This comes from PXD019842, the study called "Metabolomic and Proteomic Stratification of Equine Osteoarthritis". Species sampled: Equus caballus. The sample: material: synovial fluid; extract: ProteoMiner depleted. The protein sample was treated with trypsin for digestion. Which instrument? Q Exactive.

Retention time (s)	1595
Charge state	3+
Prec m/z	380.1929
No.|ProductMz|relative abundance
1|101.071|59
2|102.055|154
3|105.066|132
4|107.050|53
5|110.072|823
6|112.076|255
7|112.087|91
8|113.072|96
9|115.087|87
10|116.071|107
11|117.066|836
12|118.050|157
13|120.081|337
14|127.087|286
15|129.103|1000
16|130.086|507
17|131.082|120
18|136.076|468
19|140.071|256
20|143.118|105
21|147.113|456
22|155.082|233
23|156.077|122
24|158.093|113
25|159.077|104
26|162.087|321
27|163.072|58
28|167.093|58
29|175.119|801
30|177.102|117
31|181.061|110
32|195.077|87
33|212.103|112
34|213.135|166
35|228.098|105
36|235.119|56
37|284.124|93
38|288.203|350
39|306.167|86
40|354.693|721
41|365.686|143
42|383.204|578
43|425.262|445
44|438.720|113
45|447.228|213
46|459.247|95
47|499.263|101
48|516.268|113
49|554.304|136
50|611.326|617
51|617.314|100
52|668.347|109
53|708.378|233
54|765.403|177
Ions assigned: no ion series assigned
Top candidate: unidentified
Neutral mass: 1137.557 Da